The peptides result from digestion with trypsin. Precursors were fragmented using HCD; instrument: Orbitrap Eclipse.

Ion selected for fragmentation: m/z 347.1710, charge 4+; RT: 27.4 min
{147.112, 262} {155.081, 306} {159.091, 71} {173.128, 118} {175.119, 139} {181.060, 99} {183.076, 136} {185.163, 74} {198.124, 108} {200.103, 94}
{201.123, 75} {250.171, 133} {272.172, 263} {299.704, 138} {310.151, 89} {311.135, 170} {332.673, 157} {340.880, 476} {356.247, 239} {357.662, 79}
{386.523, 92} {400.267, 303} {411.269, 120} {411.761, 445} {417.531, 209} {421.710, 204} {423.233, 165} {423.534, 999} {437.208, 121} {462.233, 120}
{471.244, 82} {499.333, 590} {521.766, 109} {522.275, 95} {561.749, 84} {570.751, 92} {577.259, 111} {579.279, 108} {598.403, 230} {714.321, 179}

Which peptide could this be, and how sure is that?
VEDTVKHDWEK
Conf.: 99%

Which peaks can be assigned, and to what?
147.112	y1+
462.233	y3+
577.259	y4+
714.321	y5+
357.662	y5++
421.710	y6++
471.244	y7++
521.766	y8++
579.279	y9++
386.523	y9+++
201.123	a2+
159.091	Imm-W

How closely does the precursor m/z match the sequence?
Error in ppm: -5.3 (calculated m/z 347.1728).

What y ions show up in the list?
y1, y3, y4, y5, y6, y7, y8 and y9.

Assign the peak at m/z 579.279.
m/z 579.279 is y9++: the last 9 residues (DTVKHDWEK), charge 2+.